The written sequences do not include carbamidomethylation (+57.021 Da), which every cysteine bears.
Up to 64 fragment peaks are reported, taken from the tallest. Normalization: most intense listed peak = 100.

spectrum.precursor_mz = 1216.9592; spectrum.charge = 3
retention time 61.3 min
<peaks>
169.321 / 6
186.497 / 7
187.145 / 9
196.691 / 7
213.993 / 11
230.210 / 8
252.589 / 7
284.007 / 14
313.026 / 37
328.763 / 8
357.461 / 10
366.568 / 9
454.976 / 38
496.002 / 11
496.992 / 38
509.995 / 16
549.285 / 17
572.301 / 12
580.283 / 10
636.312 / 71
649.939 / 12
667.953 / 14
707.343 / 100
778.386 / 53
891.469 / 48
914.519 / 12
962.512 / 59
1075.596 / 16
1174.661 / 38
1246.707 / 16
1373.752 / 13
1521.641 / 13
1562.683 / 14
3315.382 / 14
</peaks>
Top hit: EYTAEIMFESFNVPGLYIAVQAVLALAASWTSR with an M+1 precursor - 85%; alternatively EYTAEIMFESFN(deam)VPGLYIAVQAVLALAASWTSR - 5%
Deamidation and a 13C precursor both add about 1 Da.
Modifications: none; Formula: C169H255N39O49S; Monoisotopic mass: 3646.8382 Da; Bond coverage: 9 of 32; From protein: Actin-related protein 3 (ACTR3, P61158); Protein positions: 124-156; Measured neutral mass: 3647.856 Da (M+1 peak); Order not shown by the fragments: E1-V20, Q21-A22, W30-R33
Ion assignments for the leading candidate:
y4 549.285
y5 +S 636.312
y6 +A 707.343
y7 +A 778.386
y8 +L 891.469
y9 +A 962.512
y10 +L 1075.596
y11 +V 1174.661
y13 +QA 1373.752

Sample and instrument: In terms of species, the sample is from Homo sapiens. The digestion used trypsin. Ions fragmented via HCD.